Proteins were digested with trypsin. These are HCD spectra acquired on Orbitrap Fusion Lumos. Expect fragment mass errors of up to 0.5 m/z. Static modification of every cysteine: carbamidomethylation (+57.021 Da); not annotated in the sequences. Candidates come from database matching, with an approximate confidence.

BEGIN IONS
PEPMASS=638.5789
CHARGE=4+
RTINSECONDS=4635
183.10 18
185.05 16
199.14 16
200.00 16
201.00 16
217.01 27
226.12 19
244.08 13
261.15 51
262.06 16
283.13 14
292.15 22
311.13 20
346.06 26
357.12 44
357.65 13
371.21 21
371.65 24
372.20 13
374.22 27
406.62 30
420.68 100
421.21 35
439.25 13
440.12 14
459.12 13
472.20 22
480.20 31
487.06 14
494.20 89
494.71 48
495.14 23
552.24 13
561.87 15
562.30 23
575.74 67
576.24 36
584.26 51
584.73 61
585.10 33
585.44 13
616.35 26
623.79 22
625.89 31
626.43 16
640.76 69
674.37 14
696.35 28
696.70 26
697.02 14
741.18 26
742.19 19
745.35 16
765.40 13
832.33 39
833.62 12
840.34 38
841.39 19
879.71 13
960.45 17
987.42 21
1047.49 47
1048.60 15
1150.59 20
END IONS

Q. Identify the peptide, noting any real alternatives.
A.
  GERNFHVFYQLLSGASEELLNK | 99%

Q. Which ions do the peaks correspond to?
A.
y2 261.15
y3 374.22
y5 616.35
y6 745.35
y7 832.33
y9 960.45
y10 1047.49
b6 741.18
b6++ 371.21
b7 840.34
b7++ 420.68
b8 987.42
b8++ 494.20
b9 1150.59
b9++ 575.74
b11++ 696.35
b4-H2O 439.25
b4-NH3 440.12
y2-NH3 or y4++ 244.08
b7 isotope 841.39
y10 isotope 1048.60